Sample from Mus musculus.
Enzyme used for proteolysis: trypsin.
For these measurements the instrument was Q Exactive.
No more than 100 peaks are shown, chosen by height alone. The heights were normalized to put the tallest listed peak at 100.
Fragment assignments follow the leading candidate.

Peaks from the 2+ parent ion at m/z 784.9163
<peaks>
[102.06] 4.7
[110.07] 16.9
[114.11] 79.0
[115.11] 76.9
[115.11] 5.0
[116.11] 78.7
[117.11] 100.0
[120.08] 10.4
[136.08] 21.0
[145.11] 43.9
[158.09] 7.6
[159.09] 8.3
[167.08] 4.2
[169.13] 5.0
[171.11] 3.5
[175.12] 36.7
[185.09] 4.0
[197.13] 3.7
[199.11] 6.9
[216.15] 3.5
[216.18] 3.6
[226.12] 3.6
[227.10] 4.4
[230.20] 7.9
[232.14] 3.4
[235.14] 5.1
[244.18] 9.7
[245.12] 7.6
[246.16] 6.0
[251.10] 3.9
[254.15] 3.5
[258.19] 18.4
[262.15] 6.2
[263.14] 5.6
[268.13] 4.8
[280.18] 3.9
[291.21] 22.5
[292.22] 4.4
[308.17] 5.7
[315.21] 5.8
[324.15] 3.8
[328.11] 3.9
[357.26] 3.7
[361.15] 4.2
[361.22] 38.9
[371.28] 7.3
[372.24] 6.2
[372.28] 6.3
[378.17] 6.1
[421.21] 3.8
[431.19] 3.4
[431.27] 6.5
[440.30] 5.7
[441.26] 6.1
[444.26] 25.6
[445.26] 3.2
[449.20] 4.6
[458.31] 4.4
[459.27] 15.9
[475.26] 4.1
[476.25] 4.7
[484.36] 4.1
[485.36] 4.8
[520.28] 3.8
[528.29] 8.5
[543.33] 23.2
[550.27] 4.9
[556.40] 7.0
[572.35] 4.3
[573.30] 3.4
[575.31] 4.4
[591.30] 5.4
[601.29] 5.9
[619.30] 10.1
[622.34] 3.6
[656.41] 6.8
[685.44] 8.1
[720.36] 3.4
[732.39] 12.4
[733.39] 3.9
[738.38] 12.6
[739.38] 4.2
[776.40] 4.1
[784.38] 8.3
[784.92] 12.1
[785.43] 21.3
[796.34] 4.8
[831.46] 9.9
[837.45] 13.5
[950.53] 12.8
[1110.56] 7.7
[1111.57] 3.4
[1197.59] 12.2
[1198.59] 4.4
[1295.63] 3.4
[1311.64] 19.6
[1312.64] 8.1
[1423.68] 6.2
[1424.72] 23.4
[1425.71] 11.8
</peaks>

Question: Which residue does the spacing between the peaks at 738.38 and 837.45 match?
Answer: Delta = 99.07; match: valine (V) (residue mass 99.07).

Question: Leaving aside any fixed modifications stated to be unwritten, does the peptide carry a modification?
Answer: Yes, the peptide carries an iTRAQ 4-plex tag on the N-terminus and carbamidomethylation on C4.

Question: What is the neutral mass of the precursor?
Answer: Taking the proton mass 1.00728 off the m/z and then multiplying by 2 gives 1567.818 Da.

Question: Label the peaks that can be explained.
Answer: 175.12 [y1 +R], 262.15 [y2 +S], 361.22 [y3 +V], 476.25 [y4 +D], 575.31 [y5 +V], 738.38 [y6 +Y], 837.45 [y7 +V], 950.53 [y8 +L], 1110.56 [y9 +C(cam)], 1197.59 [y10 +S], 1311.64 [y11 +N], 258.19 [b1 +(itraq4)-L], 372.24 [b2 +N], 459.27 [b3 +S], 619.30 [b4 +C(cam)], 732.39 [b5 +L], 831.46 [b6 +V], 158.09 [y1-NH3], 245.12 [y2-NH3], 441.26 [b3-H2O], 601.29 [b4-H2O], 230.20 [a1], 431.27 [a3], 591.30 [a4], 776.40 [p-NH3²⁺], 784.92 [p²⁺], 235.14 [internal-VY-CO], 263.14 [internal-VY], 361.15 [internal-SC(cam)L], 378.17 [internal-YVD], 136.08 [imm(Y)], 145.11 [cleaved tag], 114.11 [tag reporter], 115.11 [tag reporter], 115.11 [tag reporter], 116.11 [tag reporter], 117.11 [tag reporter], 733.39 [b5 13C], 739.38 [y6 13C], 1111.57 [y9 13C], 1198.59 [y10 13C], 1312.64 [y11 13C]

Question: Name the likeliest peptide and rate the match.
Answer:
1. (itraq4)-LNSC(cam)LVYVDVSR 99%

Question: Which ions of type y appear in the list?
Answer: y1, y2, y3, y4, y5, y6, y7, y8, y9, y10 and y11.

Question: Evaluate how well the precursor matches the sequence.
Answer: The calculated m/z is 784.9148, so the error is +1.9 ppm.